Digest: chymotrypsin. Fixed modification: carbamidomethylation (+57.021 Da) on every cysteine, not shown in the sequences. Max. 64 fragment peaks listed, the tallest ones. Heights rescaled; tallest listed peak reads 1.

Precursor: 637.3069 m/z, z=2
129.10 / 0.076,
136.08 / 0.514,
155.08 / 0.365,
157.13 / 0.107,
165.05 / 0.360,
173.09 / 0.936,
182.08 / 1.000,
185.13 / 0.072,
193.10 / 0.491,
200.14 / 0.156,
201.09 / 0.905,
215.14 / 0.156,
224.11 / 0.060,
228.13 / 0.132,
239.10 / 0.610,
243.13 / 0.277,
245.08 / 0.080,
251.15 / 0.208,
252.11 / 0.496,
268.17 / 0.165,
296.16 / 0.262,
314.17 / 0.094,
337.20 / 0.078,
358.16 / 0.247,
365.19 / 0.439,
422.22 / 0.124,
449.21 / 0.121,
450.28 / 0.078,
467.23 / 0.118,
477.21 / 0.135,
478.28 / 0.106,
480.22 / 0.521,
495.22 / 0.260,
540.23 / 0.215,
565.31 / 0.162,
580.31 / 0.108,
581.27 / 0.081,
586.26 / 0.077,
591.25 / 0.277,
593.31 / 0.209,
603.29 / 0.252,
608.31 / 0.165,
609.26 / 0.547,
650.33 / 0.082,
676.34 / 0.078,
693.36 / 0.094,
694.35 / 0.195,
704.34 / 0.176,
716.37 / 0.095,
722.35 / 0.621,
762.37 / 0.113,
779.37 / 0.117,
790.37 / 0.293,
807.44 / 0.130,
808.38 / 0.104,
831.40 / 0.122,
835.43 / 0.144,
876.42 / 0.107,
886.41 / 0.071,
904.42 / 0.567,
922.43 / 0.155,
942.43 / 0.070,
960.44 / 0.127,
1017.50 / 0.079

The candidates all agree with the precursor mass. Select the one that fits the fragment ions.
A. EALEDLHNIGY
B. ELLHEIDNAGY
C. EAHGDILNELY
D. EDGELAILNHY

Selected: A, EALEDLHNIGY. Matched b and y fragment ions: 10 for A, 3 for B, 2 for C and 2 for D.

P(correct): 99%
Labelled peaks: immonium Y (136.08), internal-AL-CO (157.13), a2 (173.09), y1 (182.08), internal-AL (185.13), internal-NI-CO (200.14), b2 (201.09), internal-LE-CO (215.14), internal-HN-CO (224.11), internal-NI (228.13), y2 (239.10), internal-LE (243.13), internal-ED (245.08), internal-LH (251.15), internal-HN (252.11), b3-H2O (296.16), b3 (314.17), internal-LED (358.16), internal-LHN (365.19), internal-HNIG (422.22), internal-LHNI (478.28), internal-DLHN (480.22), internal-EDLH (495.22), b5-H2O (540.23), y5-NH3 (586.26), y5 (603.29), y6 (716.37), b7-H2O (790.37), b7 (808.38), y7 (831.40), b8-H2O (904.42), b8 (922.43), y8-H2O (942.43), y8 (960.44), b9-H2O (1017.50)